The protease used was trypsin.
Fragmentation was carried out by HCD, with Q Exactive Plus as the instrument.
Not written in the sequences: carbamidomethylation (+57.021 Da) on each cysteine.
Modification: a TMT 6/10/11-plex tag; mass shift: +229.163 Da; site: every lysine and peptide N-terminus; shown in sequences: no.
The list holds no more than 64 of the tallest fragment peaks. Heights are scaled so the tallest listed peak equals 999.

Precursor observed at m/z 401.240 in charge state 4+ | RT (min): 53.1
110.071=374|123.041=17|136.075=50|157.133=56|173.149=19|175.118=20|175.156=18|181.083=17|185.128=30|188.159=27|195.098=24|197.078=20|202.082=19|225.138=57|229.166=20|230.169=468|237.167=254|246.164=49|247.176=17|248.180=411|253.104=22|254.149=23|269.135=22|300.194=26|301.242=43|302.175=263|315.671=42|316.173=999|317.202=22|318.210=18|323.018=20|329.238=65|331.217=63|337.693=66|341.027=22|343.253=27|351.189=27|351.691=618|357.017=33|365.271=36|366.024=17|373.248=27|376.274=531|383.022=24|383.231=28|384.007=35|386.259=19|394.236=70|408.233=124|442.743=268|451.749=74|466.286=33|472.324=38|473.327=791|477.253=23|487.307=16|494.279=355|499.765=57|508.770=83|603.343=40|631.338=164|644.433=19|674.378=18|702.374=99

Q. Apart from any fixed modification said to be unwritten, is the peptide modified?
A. The answer is no.

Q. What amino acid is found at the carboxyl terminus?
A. Residue: lysine (K).

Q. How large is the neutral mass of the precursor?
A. 1600.931 Da [(m/z − 1.00728) × 4].

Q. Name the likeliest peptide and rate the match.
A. TYHALSNLPK
Match confidence: high
Could also be: none

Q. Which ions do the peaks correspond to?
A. 110.071: Imm-H | 136.075: Imm-Y | 157.133: AL-CO internal | 185.128: AL internal | 202.082: SN internal | 230.169: cleaved tag | 237.167: y2^2+ | 316.173: b3^2+ | 331.217: b1 | 351.691: b4^2+ | 376.274: y1 | 408.233: b5^2+ | 442.743: b6-H2O^2+ | 451.749: b6^2+ | 466.286: a2 | 473.327: y2 | 494.279: b2 | 499.765: b7-H2O^2+ | 508.770: b7^2+ | 603.343: a3 | 631.338: b3 | 674.378: a4 | 702.374: b4

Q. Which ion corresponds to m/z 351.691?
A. m/z 351.691 is b4^2+: the first 4 residues (TYHA), charge 2+.

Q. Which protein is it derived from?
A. 26S proteasome non-ATPase regulatory subunit 11 (Psmd11, Q8BG32), residues 176 to 185.